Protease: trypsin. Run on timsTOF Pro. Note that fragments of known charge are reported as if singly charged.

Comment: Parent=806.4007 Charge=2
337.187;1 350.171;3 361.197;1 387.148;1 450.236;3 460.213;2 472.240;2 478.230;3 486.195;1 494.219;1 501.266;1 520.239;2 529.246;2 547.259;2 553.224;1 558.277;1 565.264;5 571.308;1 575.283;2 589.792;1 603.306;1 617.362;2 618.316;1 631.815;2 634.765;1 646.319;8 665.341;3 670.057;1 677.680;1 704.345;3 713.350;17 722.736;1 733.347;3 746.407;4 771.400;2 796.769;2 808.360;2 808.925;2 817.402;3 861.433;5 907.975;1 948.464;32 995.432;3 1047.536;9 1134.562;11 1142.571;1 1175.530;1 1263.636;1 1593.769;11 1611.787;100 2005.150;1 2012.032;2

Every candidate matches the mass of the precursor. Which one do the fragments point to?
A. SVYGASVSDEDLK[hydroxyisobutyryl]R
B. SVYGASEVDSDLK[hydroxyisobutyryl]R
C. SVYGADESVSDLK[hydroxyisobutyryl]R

A, SVYGASVSDEDLK[hydroxyisobutyryl]R.

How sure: probable, 90%
Identified fragments: 350.171 b3; 450.236 a5; 478.230 b5; 565.264 b6; 603.306 y10²⁺; 617.362 y4; 631.815 y11²⁺; 646.319 b7-H2O; 704.345 y12-H2O²⁺; 713.350 y12²⁺; 733.347 b8-H2O; 746.407 y5; 861.433 y6; 948.464 y7; 995.432 b10; 1047.536 y8; 1134.562 y9; 1611.787 p